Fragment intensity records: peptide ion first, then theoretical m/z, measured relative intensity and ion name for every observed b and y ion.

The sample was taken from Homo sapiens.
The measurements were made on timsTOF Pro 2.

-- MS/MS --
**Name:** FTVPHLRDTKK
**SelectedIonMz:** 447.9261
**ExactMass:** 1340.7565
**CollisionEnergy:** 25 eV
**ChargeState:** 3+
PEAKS
(249.123,46) b2,
(275.208,13) y2,
(376.255,18) y3,
(380.737,23) y6²⁺,
(449.267,21) y7²⁺,
(497.793,100) y8²⁺,
(534.285,19) b9²⁺,
(547.327,69) y9²⁺,
(582.303,6) b5,
(597.851,23) y10²⁺,
(760.468,34) y6,
(897.526,7) y7,
(994.579,18) y8

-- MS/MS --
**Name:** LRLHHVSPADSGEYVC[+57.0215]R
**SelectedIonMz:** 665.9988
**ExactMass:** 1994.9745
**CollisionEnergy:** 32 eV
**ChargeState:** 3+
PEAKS
(329.201,100) b5²⁺,
(378.735,36) b6²⁺,
(422.251,44) b7²⁺,
(506.296,53) b9²⁺,
(520.335,42) b4,
(563.809,31) b10²⁺,
(577.251,40) y10²⁺,
(597.281,75) y4,
(620.767,60) y11²⁺,
(657.394,41) b5,
(670.301,47) y12²⁺,
(700.357,20) b13²⁺,
(738.830,50) y13²⁺,
(756.463,18) b6,
(783.345,19) y6,
(985.404,30) y8,
(1153.494,9) y10,
(1240.526,18) y11

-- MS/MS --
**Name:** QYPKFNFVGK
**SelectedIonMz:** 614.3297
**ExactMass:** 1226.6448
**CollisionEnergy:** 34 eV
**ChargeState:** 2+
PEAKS
(292.129,65) b2,
(303.203,82) y3,
(450.271,35) y4,
(517.277,64) b4,
(564.314,31) y5,
(664.345,14) b5,
(711.382,68) y6,
(839.477,14) y7,
(936.530,100) y8,
(1099.594,14) y9

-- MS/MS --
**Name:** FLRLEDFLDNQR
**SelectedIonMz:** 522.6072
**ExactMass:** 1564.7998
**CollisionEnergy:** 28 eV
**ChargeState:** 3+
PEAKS
(323.169,18) y5²⁺,
(387.711,8) b6²⁺,
(417.220,30) y3,
(417.261,13) b3,
(532.247,100) y4,
(575.280,16) y9²⁺,
(645.331,27) y5,
(653.331,44) y10²⁺,
(659.388,6) b5,
(709.873,14) y11²⁺,
(774.414,37) b6,
(792.400,13) y6,
(921.483,7) b7,
(1034.567,17) b8,
(1149.594,6) b9

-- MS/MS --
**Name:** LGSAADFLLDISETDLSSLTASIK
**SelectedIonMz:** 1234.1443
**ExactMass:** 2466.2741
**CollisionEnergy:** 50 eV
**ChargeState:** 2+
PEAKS
(260.197,32) y2,
(347.229,62) y3,
(400.219,49) b5,
(515.246,35) b6,
(519.314,100) y5,
(632.398,37) y6,
(662.314,20) b7,
(719.430,32) y7,
(775.398,80) b8,
(806.462,63) y8,
(888.483,15) b9,
(919.546,15) y9,
(1003.509,72) b10,
(1034.573,92) y10,
(1116.594,63) b11,
(1135.620,31) y11,
(1203.626,38) b12,
(1264.663,78) y12,
(1332.668,17) b13,
(1351.695,86) y13,
(1464.779,63) y14,
(1579.806,17) y15,
(1661.827,34) b16,
(1692.890,35) y16

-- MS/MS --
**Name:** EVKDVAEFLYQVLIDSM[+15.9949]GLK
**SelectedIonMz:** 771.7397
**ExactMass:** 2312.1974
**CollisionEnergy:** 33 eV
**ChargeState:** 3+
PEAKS
(390.202,100) y7²⁺,
(446.744,71) y8²⁺,
(459.732,12) b8²⁺,
(516.274,29) b9²⁺,
(551.286,45) y5,
(571.309,18) b5,
(597.806,30) b10²⁺,
(642.346,91) b6,
(661.835,14) b11²⁺,
(666.313,76) y6,
(711.369,40) b12²⁺,
(771.388,19) b7,
(779.397,14) y7,
(892.481,66) y8,
(918.457,15) b8,
(991.549,67) y9,
(1031.541,36) b9,
(1119.608,12) y10,
(1194.604,34) b10,
(1282.671,12) y11,
(1322.663,29) b11,
(1395.755,12) y12

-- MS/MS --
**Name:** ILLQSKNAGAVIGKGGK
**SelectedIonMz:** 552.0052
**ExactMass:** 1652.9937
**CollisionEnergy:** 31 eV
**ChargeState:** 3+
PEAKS
(261.156,28) y3,
(340.259,55) b3,
(389.251,58) y4,
(399.248,13) b7²⁺,
(446.272,86) y5,
(486.285,55) y11²⁺,
(550.333,100) y12²⁺,
(559.356,81) y6,
(593.849,29) y13²⁺,
(657.878,50) y14²⁺,
(658.425,12) y7,
(714.420,47) y15²⁺,
(729.462,13) y8,
(754.451,27) b16²⁺,
(786.483,41) y9,
(797.488,44) b7,
(857.520,62) y10,
(868.525,12) b8,
(971.563,30) y11,
(996.584,26) b10,
(1095.652,53) b11,
(1099.658,27) y12,
(1186.690,26) y13

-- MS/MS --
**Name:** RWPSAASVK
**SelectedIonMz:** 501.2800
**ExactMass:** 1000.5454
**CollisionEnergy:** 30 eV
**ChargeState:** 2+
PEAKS
(343.188,66) b2,
(404.250,31) y4,
(440.240,32) b3,
(527.273,62) b4,
(598.310,100) b5,
(659.372,97) y7,
(669.347,58) b6,
(756.379,65) b7

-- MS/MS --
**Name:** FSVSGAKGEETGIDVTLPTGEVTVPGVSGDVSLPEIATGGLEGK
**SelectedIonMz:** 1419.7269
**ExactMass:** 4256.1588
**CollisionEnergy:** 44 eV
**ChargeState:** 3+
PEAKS
(421.208,100) b4,
(941.991,36) y20²⁺,
(1071.568,56) y11,
(1188.102,59) b24²⁺,
(1340.208,26) y28²⁺,
(1440.266,26) y30²⁺,
(1493.748,72) b31²⁺,
(1593.806,26) b33²⁺,
(1691.849,36) b17

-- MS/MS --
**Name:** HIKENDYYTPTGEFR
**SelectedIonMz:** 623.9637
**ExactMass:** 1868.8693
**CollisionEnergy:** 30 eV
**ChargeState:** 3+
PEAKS
(251.150,56) b2,
(311.669,22) b5²⁺,
(322.187,22) y2,
(353.680,33) y6²⁺,
(369.182,26) b6²⁺,
(404.203,60) y7²⁺,
(450.714,48) b7²⁺,
(451.230,12) y3,
(508.251,27) y4,
(532.246,17) b8²⁺,
(582.770,26) b9²⁺,
(609.299,49) y5,
(622.331,13) b5,
(706.352,100) y6,
(710.331,30) b12²⁺,
(737.358,18) b6,
(807.400,28) y7,
(900.421,47) b7,
(970.463,21) y8,
(1063.484,25) b8,
(1133.526,25) y9,
(1164.532,6) b9

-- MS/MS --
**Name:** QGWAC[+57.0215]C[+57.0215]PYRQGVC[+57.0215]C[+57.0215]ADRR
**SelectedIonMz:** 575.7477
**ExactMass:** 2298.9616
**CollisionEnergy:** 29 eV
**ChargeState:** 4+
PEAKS
(372.167,35) b3,
(443.204,32) b4,
(497.221,56) y8²⁺,
(561.251,56) y9²⁺,
(837.345,100) y6,
(964.908,32) y15²⁺,
(993.435,63) y8,
(1086.459,31) y17²⁺,
(1307.541,14) b10

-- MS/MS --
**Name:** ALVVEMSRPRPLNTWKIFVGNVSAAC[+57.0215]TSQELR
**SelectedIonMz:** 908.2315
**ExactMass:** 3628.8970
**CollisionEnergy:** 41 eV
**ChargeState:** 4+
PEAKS
(284.197,31) b3,
(288.203,28) y2,
(447.211,54) y7²⁺,
(482.729,95) y8²⁺,
(545.304,67) y4,
(570.321,49) b10²⁺,
(632.336,28) y5,
(696.830,28) y13²⁺,
(733.384,31) y6,
(782.935,28) b14²⁺,
(875.975,29) b15²⁺,
(893.415,32) y7,
(964.452,65) y8,
(983.534,28) b9,
(996.564,83) b17²⁺,
(1033.528,45) y18²⁺,
(1035.489,56) y9,
(1070.098,100) b18²⁺,
(1122.521,33) y10,
(1205.165,49) b21²⁺,
(1221.589,29) y11,
(1254.699,14) b22²⁺,
(1333.734,60) b24²⁺,
(1335.632,15) y12,
(1349.772,14) b12,
(1392.654,13) y13

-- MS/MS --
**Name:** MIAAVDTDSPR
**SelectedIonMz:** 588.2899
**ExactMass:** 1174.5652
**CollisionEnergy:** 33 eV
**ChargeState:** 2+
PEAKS
(245.132,20) b2,
(316.169,6) b3,
(359.204,46) y3,
(387.206,19) b4,
(474.231,28) y4,
(486.274,22) b5,
(575.278,34) y5,
(690.305,48) y6,
(789.374,69) y7,
(860.411,42) y8,
(931.448,100) y9,
(1044.532,28) y10